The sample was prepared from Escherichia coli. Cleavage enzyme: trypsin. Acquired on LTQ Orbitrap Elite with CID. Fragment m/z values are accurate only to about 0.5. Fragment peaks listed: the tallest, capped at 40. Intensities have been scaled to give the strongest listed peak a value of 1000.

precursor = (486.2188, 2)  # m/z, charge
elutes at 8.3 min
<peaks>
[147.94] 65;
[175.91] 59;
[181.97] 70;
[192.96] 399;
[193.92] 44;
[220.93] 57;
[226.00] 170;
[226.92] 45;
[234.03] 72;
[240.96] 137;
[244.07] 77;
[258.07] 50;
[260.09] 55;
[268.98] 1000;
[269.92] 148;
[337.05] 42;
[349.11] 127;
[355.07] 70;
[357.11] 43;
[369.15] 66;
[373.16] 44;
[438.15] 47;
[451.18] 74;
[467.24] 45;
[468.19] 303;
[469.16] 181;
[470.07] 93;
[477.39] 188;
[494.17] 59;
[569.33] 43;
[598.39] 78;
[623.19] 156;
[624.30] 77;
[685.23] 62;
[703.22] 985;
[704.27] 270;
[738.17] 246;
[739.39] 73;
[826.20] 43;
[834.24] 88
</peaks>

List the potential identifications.
HMPQEDKS [high, 99%]

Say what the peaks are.
234.03 [y2] | 240.96 [a2] | 268.98 [b2] | 349.11 [y3] | 477.39 [prec-H2O(2+)] | 494.17 [b4] | 623.19 [b5] | 624.30 [b5+i] | 685.23 [y6-H2O] | 703.22 [y6] | 704.27 [y6+i] | 738.17 [b6] | 834.24 [y7]

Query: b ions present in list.
b2, b4, b5 and b6.